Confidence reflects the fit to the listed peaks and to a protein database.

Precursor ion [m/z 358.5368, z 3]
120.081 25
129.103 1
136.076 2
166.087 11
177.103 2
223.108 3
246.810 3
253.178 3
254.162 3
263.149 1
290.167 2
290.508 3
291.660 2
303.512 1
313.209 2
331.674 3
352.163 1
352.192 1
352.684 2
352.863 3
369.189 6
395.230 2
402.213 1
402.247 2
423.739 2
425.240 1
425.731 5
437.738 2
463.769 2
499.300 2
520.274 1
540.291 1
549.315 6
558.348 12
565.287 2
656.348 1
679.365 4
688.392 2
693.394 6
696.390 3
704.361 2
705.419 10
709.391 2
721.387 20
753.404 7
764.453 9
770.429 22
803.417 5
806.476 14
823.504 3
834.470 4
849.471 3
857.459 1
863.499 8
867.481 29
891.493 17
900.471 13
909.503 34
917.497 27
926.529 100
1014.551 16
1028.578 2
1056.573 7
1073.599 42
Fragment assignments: 166.087 (y1) | 223.108 (y2) | 549.315 (y5) | 705.419 (y6) | 917.497 (y8) | 254.162 (b2) | 369.189 (b3) | 263.149 (b4++) | 291.660 (b5++) | 688.392 (y6-NH3) | 803.417 (y7-NH3) | 402.213 (y7-NH3++) | 900.471 (y8-NH3) | 352.163 (b3-NH3) | 565.287 (b5-NH3) | 721.387 (b6-NH3) | 834.470 (b7-NH3) | 891.493 (b8-NH3) | 352.863 (parent-NH3+++) | 1073.599 (parent) | 120.081 (F immonium)
Hits:
1. RPDRGRLGF, 99%
Modifications: none
Elemental formula: C46H76N18O12
Calculated monoisotopic mass: 1072.5890 Da
Error: -0.4 ppm
Bond coverage: 7 of 8
From protein: Transgelin (TAGLN, Q01995)
Residues: 44-52
Measured neutral mass: 1072.589 Da
Order taken from the database: R6-L7

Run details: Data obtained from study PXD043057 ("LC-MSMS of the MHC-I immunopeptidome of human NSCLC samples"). The sample derives from Homo sapiens. Conditions of this sample: material: lung tumor tissue; clinical group: non-small cell lung carcinoma; extract: MHC class I immunoprecipitation (W6/32), eluted peptides. Note that the peptides were measured with no protease digestion. The spectra were recorded on orbitrap.